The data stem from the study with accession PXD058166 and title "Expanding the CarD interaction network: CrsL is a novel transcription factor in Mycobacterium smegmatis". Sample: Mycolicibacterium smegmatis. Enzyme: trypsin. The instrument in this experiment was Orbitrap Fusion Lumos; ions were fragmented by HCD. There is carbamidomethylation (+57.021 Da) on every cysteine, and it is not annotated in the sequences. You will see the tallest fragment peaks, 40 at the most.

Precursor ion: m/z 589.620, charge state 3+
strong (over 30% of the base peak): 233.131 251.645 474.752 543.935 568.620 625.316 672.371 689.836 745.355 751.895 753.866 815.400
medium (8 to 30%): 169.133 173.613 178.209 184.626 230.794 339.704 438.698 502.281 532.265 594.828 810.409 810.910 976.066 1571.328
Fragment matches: y_4 502.28, y_4^2+ 251.65, y_8^2+ 474.75, y_9^2+ 532.27, y_11^2+ 625.32, y_12^2+ 689.84, y_13^2+ 753.87, y_14^2+ 810.41, y_13-NH3^2+ 745.36, a_2 233.13, y_14^2+ isotope 810.91
Interpretation: M[+15.9949]LQESVDALFDNGRR
Confidence: confident
Formula: C73H119N23O26S
Theoretical neutral mass: 1765.8417 Da
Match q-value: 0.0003
From protein: DNA-directed RNA polymerase subunit beta' (rpoC, A0QS66)
Protein positions: 373-387
Order taken from the database: S5-V6, A8-D11, N12-R15